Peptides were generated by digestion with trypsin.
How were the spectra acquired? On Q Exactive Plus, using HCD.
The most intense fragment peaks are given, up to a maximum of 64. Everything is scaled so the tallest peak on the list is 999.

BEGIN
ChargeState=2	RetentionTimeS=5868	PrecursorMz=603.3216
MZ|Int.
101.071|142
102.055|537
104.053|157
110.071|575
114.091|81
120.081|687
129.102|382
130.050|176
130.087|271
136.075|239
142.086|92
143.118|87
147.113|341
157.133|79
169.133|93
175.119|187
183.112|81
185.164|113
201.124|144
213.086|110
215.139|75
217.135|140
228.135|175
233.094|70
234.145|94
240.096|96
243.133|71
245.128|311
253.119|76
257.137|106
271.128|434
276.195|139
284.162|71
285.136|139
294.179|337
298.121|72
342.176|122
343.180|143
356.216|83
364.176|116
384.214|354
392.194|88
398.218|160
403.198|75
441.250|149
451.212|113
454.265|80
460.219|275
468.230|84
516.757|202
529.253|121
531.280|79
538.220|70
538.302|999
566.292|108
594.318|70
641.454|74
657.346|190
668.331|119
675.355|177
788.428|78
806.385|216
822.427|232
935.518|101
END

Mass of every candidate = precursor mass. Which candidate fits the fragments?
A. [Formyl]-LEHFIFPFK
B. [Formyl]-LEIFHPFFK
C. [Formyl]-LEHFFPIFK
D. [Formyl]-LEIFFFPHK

Final answer: B, [Formyl]-LEIFHPFFK. The matched b and y ions number 7 for A, 12 for B, 5 for C and 8 for D.

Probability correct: 90%
Ion assignments: {"102.055": "E immonium", "110.071": "H immonium", "114.091": "a1", "120.081": "F immonium", "129.102": "y1-18", "130.087": "y1-17", "142.086": "b1", "147.113": "y1", "217.135": "int PF-28", "243.133": "a2", "245.128": "int PF", "253.119": "b2-18", "257.137": "int FH-28", "271.128": "b2", "285.136": "int FH", "294.179": "y2", "356.216": "a3", "384.214": "b3", "392.194": "int PFF", "398.218": "int IFH", "403.198": "y6-17^2+", "441.250": "y3", "529.253": "int FHPF", "531.280": "b4", "538.302": "y4", "594.318": "prec-18^2+", "668.331": "b5", "675.355": "y5", "822.427": "y6", "935.518": "y7"}